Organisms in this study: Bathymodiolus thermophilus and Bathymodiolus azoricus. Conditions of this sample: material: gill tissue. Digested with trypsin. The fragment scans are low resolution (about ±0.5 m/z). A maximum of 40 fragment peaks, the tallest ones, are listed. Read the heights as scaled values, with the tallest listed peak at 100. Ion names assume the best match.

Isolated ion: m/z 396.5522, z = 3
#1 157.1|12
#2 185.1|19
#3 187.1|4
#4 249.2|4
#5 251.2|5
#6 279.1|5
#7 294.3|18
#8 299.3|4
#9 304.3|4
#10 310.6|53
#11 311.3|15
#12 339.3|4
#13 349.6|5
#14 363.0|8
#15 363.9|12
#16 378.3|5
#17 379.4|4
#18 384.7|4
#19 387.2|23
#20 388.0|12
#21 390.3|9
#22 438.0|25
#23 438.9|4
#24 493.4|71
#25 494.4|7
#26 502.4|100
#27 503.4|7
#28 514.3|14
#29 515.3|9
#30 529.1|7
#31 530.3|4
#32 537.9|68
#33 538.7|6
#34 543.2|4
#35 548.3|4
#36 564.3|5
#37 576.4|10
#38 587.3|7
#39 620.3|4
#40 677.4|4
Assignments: y8^2+ at 438.0 | y9^2+ +E at 502.4 | y10^2+ +A at 537.9 | b2 +LA at 185.1 | b5 +ESY at 564.3 | b6^2+ +G at 311.3 | y9-H2O^2+ at 493.4 | a2 at 157.1
Rank 1: LAESYGHLGIK
Assignment confidence: toss-up
Close rivals: LAESYGHIGIK [long shot]